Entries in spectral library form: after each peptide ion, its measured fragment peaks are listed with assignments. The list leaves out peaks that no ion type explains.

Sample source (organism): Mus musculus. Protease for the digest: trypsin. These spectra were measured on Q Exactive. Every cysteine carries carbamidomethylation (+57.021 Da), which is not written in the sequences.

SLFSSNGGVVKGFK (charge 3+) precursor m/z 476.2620
(120.081, 54.4%) [imm F] (129.102, 54.6%) [y(1)-H2O] (130.086, 8.6%) [y(1)-NH3] (147.113, 11.8%) [y(1)] (173.128, 100.0%) [a(2)] (201.123, 27.2%) [b(2)]
(207.112, 14.9%) [int. FS-CO] (235.106, 7.0%) [int. FS] (351.203, 9.2%) [y(3)] (578.368, 8.2%) [y(5)] (791.476, 15.9%) [y(8)] (905.523, 17.4%) [y(9)]
(992.560, 32.9%) [y(10)] (1062.549, 6.5%) [y(11)-NH3] (1079.578, 50.0%) [y(11)] (1208.637, 10.3%) [y(12)-H2O] (1226.652, 71.3%) [y(12)]
Probability correct: 0.99

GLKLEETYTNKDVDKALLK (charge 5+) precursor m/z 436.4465
(102.055, 16.9%) [imm E] (129.103, 100.0%) [y(1)-H2O] (130.086, 18.8%) [y(1)-NH3] (136.076, 57.8%) [imm Y] (143.118, 65.8%) [a(2)] (147.113, 25.3%) [y(1)]
(171.113, 8.5%) [b(2)] (242.186, 8.6%) [y(2)-H2O] (260.196, 14.0%) [y(2)] (393.758, 10.3%) [y(7)^2] (412.291, 11.1%) [b(4)] (444.318, 13.8%) [y(4)]
(572.414, 12.3%) [y(5)] (670.371, 8.2%) [b(6)] (687.442, 8.8%) [y(6)] (901.533, 9.1%) [y(8)] (995.544, 7.4%) [y(17)-H2O^2] (1029.625, 10.5%) [y(9)]
(1143.680, 16.1%) [y(10)] (1227.695, 10.2%) [y(11)-NH3] (1244.719, 72.4%) [y(11)] (1407.778, 39.7%) [y(12)] (1490.818, 9.2%) [y(13)-H2O] (1508.822, 27.2%) [y(13)]
(1749.906, 10.7%) [y(15)-NH3] (1990.080, 47.3%) [y(17)-H2O] (2008.091, 47.9%) [y(17)]
Probability correct: 0.99

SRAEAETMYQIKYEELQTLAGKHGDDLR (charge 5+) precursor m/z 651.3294
(104.053, 19.6%) [imm M] (136.075, 36.6%) [imm Y] (288.203, 63.7%) [y(2)] (644.300, 29.8%) [b(6)] (712.333, 36.7%) [y(6)] (727.336, 17.4%) [b(7)-H2O]
(745.343, 40.9%) [b(7)] (876.385, 38.7%) [b(8)] (897.447, 19.4%) [y(8)] (968.492, 60.4%) [y(9)] (1039.456, 16.6%) [b(9)] (1081.572, 36.3%) [y(10)]
(1167.503, 14.8%) [b(10)] (1182.620, 100.0%) [y(11)] (1280.592, 23.2%) [b(11)] (1292.670, 15.5%) [y(12)-H2O] (1293.657, 45.9%) [y(12)-NH3] (1310.681, 35.0%) [y(12)]
(1700.790, 22.9%) [b(14)] (1829.828, 86.5%) [b(15)] (1844.912, 17.0%) [y(16)] (1942.918, 21.6%) [b(16)] (2086.087, 21.0%) [y(18)] (2197.122, 40.3%) [y(19)-NH3]
(2359.185, 21.5%) [y(20)-H2O] (2377.208, 63.5%) [y(20)] (2609.305, 13.8%) [y(22)]
Probability correct: 0.90